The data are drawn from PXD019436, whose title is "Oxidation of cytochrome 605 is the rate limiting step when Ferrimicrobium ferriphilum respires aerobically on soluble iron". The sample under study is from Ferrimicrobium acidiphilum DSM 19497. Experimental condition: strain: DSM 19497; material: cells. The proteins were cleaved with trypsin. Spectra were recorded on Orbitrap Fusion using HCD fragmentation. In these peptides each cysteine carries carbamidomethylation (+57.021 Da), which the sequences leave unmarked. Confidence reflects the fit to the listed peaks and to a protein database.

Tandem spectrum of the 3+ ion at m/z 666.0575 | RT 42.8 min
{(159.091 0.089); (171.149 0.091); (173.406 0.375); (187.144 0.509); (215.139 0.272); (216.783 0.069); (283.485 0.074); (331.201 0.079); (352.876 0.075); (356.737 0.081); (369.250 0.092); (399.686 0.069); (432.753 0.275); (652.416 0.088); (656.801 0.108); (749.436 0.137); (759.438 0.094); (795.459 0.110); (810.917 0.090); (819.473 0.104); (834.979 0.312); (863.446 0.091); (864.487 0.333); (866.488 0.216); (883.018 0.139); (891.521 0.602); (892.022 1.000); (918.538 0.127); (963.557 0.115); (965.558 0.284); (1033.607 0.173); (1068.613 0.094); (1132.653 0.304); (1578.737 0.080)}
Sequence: TILALVDHGIVPDVVVAHK
Probability correct: 0.90
PTMs: none; Theoretical neutral mass: 1995.1517 Da; Error: -0.5 ppm; Share of listed intensity explained: 58%; Cleavages seen: 5 of 18; Neutral mass: 1995.151 Da; Residues whose order the peaks leave open: T1-I2, A4-I10, P12-D13, V14-K19
Fragment ions:
187.144,a2+
215.139,b2+
369.250,int VVVA
432.753,y8++
652.416,y6+
749.436,y7-H2O+
834.979,y16++
864.487,y8+
891.521,y17++
892.022,y17++ isotope
963.557,y9+
1033.607,b10+